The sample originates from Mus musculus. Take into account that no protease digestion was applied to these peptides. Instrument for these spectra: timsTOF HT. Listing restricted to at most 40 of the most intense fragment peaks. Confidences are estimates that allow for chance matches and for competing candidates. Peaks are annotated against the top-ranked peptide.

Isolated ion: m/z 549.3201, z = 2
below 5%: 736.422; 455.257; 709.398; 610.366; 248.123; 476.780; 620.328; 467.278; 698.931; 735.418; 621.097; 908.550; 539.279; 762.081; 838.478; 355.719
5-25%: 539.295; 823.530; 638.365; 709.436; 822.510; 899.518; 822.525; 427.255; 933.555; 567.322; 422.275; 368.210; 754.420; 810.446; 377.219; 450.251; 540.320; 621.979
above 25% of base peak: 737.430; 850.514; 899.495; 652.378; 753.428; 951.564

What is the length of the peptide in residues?
It has 11 residues.

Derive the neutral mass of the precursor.
Evaluating 2 × (m/z − 1.00728) gives 1096.626 Da.

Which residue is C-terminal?
The residue is alanine (A).

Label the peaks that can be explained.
{"248.123": "y3", "450.251": "y9 2+", "467.278": "b9-H2O 2+", "539.295": "int PRDAV", "567.322": "b5", "610.366": "a6", "638.365": "b6", "652.378": "int PRDAVI", "709.436": "a7", "737.430": "b7", "822.525": "a8", "850.514": "b8", "899.495": "y9", "933.555": "b9-H2O", "951.564": "b9"}

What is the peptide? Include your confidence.
1. VVPRDAVITGA | 0.99

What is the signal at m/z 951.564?
m/z 951.564 is assigned as b9, that is, the first 9 residues (VVPRDAVIT), charge 1+.